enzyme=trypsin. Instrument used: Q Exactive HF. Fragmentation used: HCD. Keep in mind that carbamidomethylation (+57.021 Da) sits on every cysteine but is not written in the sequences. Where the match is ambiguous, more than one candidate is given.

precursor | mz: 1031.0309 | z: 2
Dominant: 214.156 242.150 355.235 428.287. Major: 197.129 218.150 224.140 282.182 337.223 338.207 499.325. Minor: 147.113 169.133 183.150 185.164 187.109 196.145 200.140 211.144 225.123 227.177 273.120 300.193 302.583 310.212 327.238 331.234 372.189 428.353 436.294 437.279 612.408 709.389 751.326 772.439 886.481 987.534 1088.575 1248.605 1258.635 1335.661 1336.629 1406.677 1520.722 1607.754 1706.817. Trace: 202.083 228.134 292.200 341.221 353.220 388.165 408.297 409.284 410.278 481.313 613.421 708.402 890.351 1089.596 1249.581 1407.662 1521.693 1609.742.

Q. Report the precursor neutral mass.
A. M = (m/z − 1.00728) × 2 = 2060.047 Da.

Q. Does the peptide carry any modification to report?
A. None to report.

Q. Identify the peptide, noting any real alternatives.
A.
#1 QLIVSNASCTTNCLAPLAK, very high, 99%

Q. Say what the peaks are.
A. [(147.113, "y1"), (218.150, "y2"), (331.234, "y3"), (428.287, "y4"), (499.325, "y5"), (612.408, "y6"), (772.439, "y7"), (886.481, "y8"), (987.534, "y9"), (1088.575, "y10"), (1248.605, "y11"), (1406.677, "y13"), (1520.722, "y14"), (1607.754, "y15"), (1706.817, "y16"), (242.150, "b2"), (355.235, "b3"), (200.140, "y2-H2O"), (410.278, "y4-H2O"), (224.140, "b2-H2O"), (225.123, "b2-NH3"), (337.223, "b3-H2O"), (338.207, "b3-NH3"), (436.294, "b4-H2O"), (437.279, "b4-NH3"), (708.402, "b7-H2O"), (709.389, "b7-NH3"), (214.156, "a2"), (327.238, "a3"), (183.150, "int PL-CO"), (187.109, "int VS"), (202.083, "int SN"), (211.144, "int PL"), (227.177, "int LI"), (273.120, "int SNA"), (282.182, "int LAP"), (300.193, "int IVS"), (353.220, "int APLA"), (372.189, "int VSNA"), (388.165, "int NCL")]

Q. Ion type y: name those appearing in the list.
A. y1, y2, y3, y4, y5, y6, y7, y8, y9, y10, y11, y13, y14, y15 and y16.

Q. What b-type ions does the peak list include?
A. b2 and b3.

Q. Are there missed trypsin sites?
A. It has none.